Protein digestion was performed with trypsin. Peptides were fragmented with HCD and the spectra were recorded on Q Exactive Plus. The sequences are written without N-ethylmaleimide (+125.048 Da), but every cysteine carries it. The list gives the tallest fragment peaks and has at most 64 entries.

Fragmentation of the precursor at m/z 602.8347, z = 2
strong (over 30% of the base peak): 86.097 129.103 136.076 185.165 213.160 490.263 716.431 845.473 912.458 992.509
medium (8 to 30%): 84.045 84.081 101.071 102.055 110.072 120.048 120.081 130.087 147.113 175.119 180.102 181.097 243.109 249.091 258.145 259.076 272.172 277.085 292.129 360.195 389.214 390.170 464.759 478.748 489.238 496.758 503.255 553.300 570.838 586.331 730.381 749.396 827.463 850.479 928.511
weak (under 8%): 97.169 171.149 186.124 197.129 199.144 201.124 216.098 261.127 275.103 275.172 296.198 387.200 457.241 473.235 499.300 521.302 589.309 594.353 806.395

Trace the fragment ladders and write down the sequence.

Precursor m/z = 602.8347, charge = 2+, neutral mass = 1203.655 Da.

Series: y; read from: C-terminus; start: water plus a proton (19.018):
y1 147.113: +128.095 = K
y2 275.172: +128.059 = Q
y3 389.214: +114.042 = N
y4 490.263: +101.049 = T
y6 716.431: +226.168 = perhaps L/I + L/I
y7 845.473: +129.042 = E
y8 992.509: +147.036 = M(+15.99)
Remainder from the last y ion to MH+: 212.15 = a gap that could be L/I + V

b ladder, read from the N-terminal end, beginning with a proton (1.007):
b2 213.160: +212.153 = a gap that could be L/I + V
b3 360.195: +147.035 = M(+15.99)
b4 489.238: +129.043 = E

Putting the steps together: [212.153 Da]M[+15.9949]E[226.168 Da]TNQK. This is not a full sequence.

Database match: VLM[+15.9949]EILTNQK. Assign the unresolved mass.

- VL: calculated 212.152, observed 212.153
- IL: calculated 226.168, observed 226.168
Its calculated mass is 1203.653 Da, and the precursor gives 1203.655.

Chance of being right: 0.99
Ions assigned: 84.045 [E-H2O immonium]; 84.081 [K-NH3 immonium]; 86.097 [L/I immonium]; 101.071 [Q immonium]; 102.055 [E immonium]; 129.103 [y1-H2O+]; 130.087 [y1-NH3+]; 147.113 [y1+]; 185.165 [a2+]; 213.160 [b2+]; 216.098 [int TN]; 243.109 [int NQ]; 249.091 [int M[+15.9949]E-CO]; 258.145 [y2-NH3+]; 259.076 [int M[+15.9949]E-H2O]; 261.127 [int LM[+15.9949]]; 275.172 [y2+]; 277.085 [int M[+15.9949]E]; 296.198 [b3-CH4SO+]; 360.195 [b3+]; 389.214 [y3+]; 390.170 [int LM[+15.9949]E]; 457.241 [int LTNQ]; 464.759 [y8-CH4SO++]; 473.235 [y4-NH3+]; 489.238 [b4+]; 490.263 [y4+]; 496.758 [y8++]; 503.255 [int LM[+15.9949]EI]; 521.302 [y9-CH4SO++]; 553.300 [y9++]; 570.838 [parent-CH4SO++]; 716.431 [y6+]; 827.463 [y7-H2O+]; 845.473 [y7+]; 928.511 [y8-CH4SO+]; 992.509 [y8+]